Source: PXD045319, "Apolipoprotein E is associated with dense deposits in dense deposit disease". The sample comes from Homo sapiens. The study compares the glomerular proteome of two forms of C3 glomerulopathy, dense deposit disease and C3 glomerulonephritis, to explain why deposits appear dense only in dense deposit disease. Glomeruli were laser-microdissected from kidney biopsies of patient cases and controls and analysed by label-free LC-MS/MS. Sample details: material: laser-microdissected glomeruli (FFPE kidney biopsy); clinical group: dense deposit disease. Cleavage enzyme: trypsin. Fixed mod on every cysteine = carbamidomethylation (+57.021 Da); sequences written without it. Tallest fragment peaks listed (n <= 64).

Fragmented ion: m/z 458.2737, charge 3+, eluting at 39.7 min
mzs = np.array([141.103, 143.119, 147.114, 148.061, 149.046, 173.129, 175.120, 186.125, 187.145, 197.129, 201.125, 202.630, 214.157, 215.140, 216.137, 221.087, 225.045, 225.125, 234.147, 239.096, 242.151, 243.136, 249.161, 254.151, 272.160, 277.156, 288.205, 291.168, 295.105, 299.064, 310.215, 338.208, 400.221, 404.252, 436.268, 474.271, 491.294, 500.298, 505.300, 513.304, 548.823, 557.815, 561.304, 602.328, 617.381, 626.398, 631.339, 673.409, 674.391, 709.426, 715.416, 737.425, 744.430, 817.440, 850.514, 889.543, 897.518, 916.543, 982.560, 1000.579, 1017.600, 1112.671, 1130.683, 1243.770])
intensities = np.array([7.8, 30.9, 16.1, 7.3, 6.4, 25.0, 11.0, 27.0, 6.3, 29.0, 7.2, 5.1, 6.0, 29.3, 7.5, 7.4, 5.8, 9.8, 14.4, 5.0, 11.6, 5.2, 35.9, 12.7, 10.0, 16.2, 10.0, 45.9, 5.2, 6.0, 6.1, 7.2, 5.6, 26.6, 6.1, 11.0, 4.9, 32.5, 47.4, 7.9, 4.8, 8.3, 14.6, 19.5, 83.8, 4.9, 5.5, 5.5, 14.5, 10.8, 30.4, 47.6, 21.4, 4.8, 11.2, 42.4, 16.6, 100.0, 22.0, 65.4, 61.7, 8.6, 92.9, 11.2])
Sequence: ELIQK(+14.02)ELTIGSK
Estimated probability: 0.75
Competing matches: ELIQKE(+14.02)LTIGSK 0.10
The fragments leave the site open.
Protein match: Protein S100-A6 (S100A6, P06703)
Identified fragments (top candidate): 1130.683 y10, 1000.579 y9-NH3, 1017.600 y9, 737.425 b6-H2O, 505.300 y5, 291.168 y3, 889.543 y8, 500.298 y9-H2O++, 215.140 a2, 404.252 y4, 147.114 y1, 234.147 y2, 254.151 K(+14.02)E-H2O internal, 242.151 IQ internal, 1243.770 y11, 850.514 b7-H2O, 272.160 K(+14.02)E internal, 225.125 b2-H2O, 1112.671 y10-H2O, 513.304 IQK(+14.02)E internal, 216.137 y2-H2O, 338.208 b3-H2O, 436.268 y8-H2O++, 214.157 IQ-CO internal, 400.221 QK(+14.02)E internal, 243.136 b2, 202.630 y4++, 626.398 b5